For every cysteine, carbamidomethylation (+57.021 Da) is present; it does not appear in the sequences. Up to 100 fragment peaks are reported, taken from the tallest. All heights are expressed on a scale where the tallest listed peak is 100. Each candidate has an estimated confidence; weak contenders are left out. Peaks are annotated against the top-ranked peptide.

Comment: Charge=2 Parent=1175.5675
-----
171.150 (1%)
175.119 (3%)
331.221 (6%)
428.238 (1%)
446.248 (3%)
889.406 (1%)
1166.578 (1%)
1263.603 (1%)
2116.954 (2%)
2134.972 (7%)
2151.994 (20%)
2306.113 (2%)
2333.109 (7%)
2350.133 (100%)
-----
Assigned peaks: parent = 2350.133, y18 = 2151.994, y18-NH3 = 2134.972, y2 = 331.221, y1 = 175.119, y3 = 446.248, y3-H2O = 428.238, y10 = 1263.603, a2 = 171.150
Ranking:
1. VVPGTNYNLEIQCGMIDDRR 90%
Chemical formula: C98H160N30O33S2 | Precursor error: -0.0 ppm | Share of listed intensity explained: 92% | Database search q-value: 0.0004 | Source protein: Sodium stibogluconate resistance protein (Tb07.27E10.660, Q57ZF5) | Species: Trypanosoma brucei | Observed mass: 2349.120 Da

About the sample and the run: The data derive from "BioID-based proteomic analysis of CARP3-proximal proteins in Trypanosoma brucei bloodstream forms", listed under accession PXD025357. The sample derives from Trypanosoma brucei. Sample details: material: cells; time: bloodstream form. Digestion was done with trypsin. Source instrument: Q Exactive. These are deconvoluted peaks, so an ion of higher charge, the precursor included, can appear at its 1+ m/z.